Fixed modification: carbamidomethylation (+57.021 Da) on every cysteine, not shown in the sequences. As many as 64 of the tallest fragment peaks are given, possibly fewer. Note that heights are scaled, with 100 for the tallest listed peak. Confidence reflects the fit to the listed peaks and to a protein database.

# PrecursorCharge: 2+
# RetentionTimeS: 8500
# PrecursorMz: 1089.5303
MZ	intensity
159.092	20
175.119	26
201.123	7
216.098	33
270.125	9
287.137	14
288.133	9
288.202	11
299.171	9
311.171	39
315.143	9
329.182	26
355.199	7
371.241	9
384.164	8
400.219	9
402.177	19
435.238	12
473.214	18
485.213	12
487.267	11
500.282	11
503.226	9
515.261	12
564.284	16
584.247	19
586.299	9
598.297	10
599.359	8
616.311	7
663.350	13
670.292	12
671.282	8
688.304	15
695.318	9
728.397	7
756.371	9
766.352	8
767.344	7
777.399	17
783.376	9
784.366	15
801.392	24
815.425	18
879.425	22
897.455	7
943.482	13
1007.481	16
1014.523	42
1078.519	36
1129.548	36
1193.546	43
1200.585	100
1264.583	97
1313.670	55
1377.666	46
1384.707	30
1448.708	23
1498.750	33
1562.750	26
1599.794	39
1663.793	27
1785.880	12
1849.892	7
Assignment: ISQWTNAIADAQSEVEM(ox)LR (0.99)
Mods: oxidation on M17; Elemental formula: C92H148N26O33S; Monoisotopic mass: 2177.0423 Da; Share of listed intensity explained: 89%; Source protein: Intermediate filament protein ifb-1 (ifb-1, Q19289); Location: 184-202; Observed mass: 2177.046 Da; Stretches of unproven order: I1-S2, S13-E14
What each peak is: 159.092 [immonium W]; 175.119 [y1]; 201.123 [b2]; 216.098 [int SQ]; 270.125 [int WT-H2O]; 287.137 [int TNA]; 288.133 [int WT]; 288.202 [y2]; 299.171 [int NAI]; 311.171 [b3-H2O]; 315.143 [int QW]; 329.182 [b3]; 371.241 [y3-CH4SO]; 384.164 [int SQW-H2O]; 400.219 [int TNAI]; 402.177 [int SQW]; 435.238 [y3]; 473.214 [int WTNA]; 487.267 [a4]; 500.282 [y4-CH4SO]; 503.226 [int SQWT]; 515.261 [b4]; 564.284 [y4]; 598.297 [b5-H2O]; 616.311 [b5]; 663.350 [y5]; 728.397 [y6-CH4SO]; 783.376 [b7-H2O]; 784.366 [b7-NH3]; 801.392 [b7]; 815.425 [y7-CH4SO]; 879.425 [y7]; 897.455 [b8-NH3]; 943.482 [y8-CH4SO]; 1007.481 [y8]; 1014.523 [y9-CH4SO]; 1078.519 [y9]; 1129.548 [y10-CH4SO]; 1193.546 [y10]; 1200.585 [y11-CH4SO]; 1264.583 [y11]; 1313.670 [y12-CH4SO]; 1377.666 [y12]; 1384.707 [y13-CH4SO]; 1448.708 [y13]; 1498.750 [y14-CH4SO]; 1562.750 [y14]; 1599.794 [y15-CH4SO]; 1663.793 [y15]; 1785.880 [y16-CH4SO]

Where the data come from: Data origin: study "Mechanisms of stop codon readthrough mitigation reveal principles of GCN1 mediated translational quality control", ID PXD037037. Species listed for the study: Caenorhabditis elegans and Homo sapiens. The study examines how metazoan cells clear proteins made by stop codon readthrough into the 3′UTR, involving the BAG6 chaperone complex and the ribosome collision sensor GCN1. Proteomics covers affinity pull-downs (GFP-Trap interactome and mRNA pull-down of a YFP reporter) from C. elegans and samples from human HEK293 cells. The proteins had been digested by trypsin. Mass spectrometer Q Exactive HF, fragmentation HCD.